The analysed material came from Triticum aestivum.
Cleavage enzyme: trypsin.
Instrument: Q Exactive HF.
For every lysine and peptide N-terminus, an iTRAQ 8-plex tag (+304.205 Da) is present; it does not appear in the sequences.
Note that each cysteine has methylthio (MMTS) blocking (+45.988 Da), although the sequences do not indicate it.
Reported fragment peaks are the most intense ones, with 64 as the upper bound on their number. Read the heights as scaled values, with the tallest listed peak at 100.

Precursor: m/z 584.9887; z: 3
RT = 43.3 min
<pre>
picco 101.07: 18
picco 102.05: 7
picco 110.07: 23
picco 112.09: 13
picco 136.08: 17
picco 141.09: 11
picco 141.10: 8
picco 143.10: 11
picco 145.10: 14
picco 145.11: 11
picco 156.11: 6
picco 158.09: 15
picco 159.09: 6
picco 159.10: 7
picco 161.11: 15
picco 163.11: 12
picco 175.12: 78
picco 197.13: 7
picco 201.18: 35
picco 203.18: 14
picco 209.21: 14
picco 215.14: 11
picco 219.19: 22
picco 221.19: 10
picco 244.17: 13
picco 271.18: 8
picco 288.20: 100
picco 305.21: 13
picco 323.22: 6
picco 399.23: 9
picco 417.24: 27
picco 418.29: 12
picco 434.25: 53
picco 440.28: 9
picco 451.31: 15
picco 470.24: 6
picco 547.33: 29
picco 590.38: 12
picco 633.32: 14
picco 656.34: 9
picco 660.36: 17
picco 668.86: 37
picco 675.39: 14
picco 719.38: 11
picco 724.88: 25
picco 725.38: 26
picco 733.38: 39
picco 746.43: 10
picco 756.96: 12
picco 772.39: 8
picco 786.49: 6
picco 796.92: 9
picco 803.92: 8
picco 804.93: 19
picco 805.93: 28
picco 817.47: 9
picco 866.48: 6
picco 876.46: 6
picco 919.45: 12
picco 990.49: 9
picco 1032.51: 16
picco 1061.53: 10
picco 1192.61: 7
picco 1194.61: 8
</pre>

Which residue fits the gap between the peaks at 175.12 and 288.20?
Gap of 113.08 observed, consistent with residue mass 113.08 for leucine or isoleucine (L/I).

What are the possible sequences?
EIQAAFRTDEIR, 99%

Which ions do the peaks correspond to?
101.07 imm Q | 102.05 imm E | 112.09 imm R-NH3 | 158.09 y1-NH3 | 175.12 y1 | 271.18 y2-NH3 | 288.20 y2 | 305.21 tag ion | 399.23 y3-H2O | 417.24 y3 | 434.25 b1 | 547.33 b2 | 633.32 y5 | 660.36 y11(2+) | 668.86 b9(2+) | 675.39 b3 | 724.88 b10-NH3(2+) | 725.38 b10-NH3(2+) iso1 | 733.38 b10(2+) | 746.43 b4 | 772.39 y6-NH3 | 817.47 b5 | 919.45 y7-NH3 | 990.49 y8-NH3 | 1061.53 y9-NH3

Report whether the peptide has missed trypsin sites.
1 in total, after R7.